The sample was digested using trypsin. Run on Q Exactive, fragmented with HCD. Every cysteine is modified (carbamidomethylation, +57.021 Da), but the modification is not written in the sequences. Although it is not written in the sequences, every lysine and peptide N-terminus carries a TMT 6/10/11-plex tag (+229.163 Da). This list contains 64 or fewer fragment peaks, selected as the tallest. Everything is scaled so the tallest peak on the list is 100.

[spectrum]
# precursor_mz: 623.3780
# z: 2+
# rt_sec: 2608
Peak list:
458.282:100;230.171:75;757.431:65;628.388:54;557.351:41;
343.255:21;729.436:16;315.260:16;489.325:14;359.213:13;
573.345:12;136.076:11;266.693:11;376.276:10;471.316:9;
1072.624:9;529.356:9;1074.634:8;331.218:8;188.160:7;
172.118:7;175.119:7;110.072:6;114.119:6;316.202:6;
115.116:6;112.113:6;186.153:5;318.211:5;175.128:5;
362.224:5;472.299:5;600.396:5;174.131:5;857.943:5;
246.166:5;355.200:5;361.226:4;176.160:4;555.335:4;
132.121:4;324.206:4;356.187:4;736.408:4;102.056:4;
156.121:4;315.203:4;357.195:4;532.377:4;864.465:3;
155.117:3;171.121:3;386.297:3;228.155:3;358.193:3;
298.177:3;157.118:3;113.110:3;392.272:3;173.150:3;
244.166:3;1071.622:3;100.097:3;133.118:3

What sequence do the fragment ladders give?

Precursor m/z = 623.3780, charge = 2+, neutral mass = 1244.741 Da.

b series, read from the N-terminus, beginning at a proton (1.007):
b1 343.255: +342.248 = L/I with the terminal +229.16
b2 458.282: +115.027 = D
b3 557.351: +99.069 = V
b4 628.388: +71.037 = A
b5 757.431: +129.043 = E
Last b -> MH+ - H2O (whole peptide): 470.31 = an open gap

That gives LDVAE(470.31 Da); these steps do not settle the rest. Each L may be isoleucine.

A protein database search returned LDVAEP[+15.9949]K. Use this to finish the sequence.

P[+15.9949]K[+229.1629] accounts for the 470.31 gap (calc. 470.306).
The whole peptide comes to 1244.738 Da, against 1244.741 measured.

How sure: 90%
Annotation: 376.28 (y1) | 489.33 (y2) | 343.26 (b1) | 458.28 (b2) | 557.35 (b3) | 628.39 (b4) | 757.43 (b5) | 471.32 (y2-H2O) | 472.30 (y2-NH3) | 315.26 (a1) | 529.36 (a3) | 600.40 (a4) | 729.44 (a5) | 102.06 (immonium E) | 230.17 (intact tag)